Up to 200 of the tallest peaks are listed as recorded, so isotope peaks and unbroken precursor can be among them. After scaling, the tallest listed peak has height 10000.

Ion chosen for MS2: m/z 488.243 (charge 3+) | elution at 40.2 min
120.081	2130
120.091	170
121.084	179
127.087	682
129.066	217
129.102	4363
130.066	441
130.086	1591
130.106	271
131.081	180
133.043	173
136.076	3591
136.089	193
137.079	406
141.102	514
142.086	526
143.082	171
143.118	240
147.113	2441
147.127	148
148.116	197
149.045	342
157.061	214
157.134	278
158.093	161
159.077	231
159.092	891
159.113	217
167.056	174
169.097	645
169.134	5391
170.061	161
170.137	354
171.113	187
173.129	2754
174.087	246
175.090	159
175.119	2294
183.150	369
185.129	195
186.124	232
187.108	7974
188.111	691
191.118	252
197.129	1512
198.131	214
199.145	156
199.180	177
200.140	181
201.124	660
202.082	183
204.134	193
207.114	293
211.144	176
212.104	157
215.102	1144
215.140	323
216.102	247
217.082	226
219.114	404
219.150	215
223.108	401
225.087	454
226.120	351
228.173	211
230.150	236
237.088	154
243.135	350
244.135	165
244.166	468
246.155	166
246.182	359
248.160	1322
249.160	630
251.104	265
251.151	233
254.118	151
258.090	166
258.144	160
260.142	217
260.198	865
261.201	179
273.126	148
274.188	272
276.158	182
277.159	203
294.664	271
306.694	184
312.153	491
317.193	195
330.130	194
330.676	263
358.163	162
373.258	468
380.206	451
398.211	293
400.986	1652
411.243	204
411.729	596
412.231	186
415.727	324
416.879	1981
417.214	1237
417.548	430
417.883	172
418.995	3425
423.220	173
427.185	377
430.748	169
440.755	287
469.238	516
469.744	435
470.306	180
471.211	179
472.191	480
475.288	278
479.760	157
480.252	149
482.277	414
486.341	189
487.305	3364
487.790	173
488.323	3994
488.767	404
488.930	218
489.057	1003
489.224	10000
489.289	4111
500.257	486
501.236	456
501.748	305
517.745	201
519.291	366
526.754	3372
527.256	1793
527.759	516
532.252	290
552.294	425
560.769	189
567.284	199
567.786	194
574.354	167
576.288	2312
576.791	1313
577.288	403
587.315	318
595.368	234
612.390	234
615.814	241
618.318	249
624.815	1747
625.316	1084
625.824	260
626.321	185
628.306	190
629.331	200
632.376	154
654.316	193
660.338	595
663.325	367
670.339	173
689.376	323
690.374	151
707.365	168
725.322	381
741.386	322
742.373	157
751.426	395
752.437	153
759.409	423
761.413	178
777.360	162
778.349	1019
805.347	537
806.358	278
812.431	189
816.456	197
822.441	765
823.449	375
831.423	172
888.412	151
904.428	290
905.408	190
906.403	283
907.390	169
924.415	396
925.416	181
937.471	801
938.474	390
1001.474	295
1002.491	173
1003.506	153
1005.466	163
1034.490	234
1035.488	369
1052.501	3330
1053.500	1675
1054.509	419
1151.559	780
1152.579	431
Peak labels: 147.113 -> y1 +K | 248.160 -> y2 +T | 822.441 -> y7 | 411.729 -> y7(2+) | 937.471 -> y8 +D | 469.238 -> y8(2+) | 1052.501 -> y9 +N(+0.98) | 526.754 -> y9(2+) | 1151.559 -> y10 +V | 576.288 -> y10(2+) | 624.815 -> y11(2+) +P | 416.879 -> y11(3+) | 215.102 -> b2 +DV | 312.153 -> b3 +P | 129.102 -> y1-18 | 130.086 -> y1-17 | 230.150 -> y2-18 | 587.315 -> y5-17 | 1034.490 -> y9-18 | 517.745 -> y9-18(2+) | 567.284 -> y10-18(2+) | 615.814 -> y11-18(2+) | 187.108 -> a2 | 330.130 -> int. VN(+0.98)D | 427.185 -> int. PVN(+0.98)D | 120.081 -> Imm-F | 121.084 -> Imm-F+i | 130.106 -> y1-18+i | 148.116 -> y1+i | 188.111 -> a2+i | 412.231 -> y7(2+)+i | 417.214 -> y11(3+)+i | 417.548 -> y11(3+)+2i | 417.883 -> y11(3+)+3i | 469.744 -> y8(2+)+i | 527.256 -> y9(2+)+i | 527.759 -> y9(2+)+2i | 567.786 -> y10-18(2+)+i | 576.791 -> y10(2+)+i | 577.288 -> y10(2+)+2i | 625.316 -> y11(2+)+i | 823.449 -> y7+i | 938.474 -> y8+i | 1053.500 -> y9+i | 1054.509 -> y9+2i
Candidates, best first:
1. DVPVN(+0.98)DAFRAETK, near certain
Modified residues: deamidation on N5
Formula: C63H99N17O23
Monoisotopic mass: 1461.7100 Da
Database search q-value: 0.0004
Protein match: Serpin peptidase inhibitor, clade D (heparin cofactor), member 1 (serpind1, A0A8C4F9N2)
Taxon: Dicentrarchus labrax
Residues the ladder does not order: D1-V2, A7-E11

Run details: Sample: Dicentrarchus labrax. Serum proteins run briefly into SDS-PAGE, excised as a single band, trypsin digested; peptides separated by reverse-phase nanoLC (Vanquish Neo) and analysed label-free on an Orbitrap Exploris 480. The sample: material: blood serum. Digest: trypsin. Analysis was carried out on Orbitrap Exploris 480.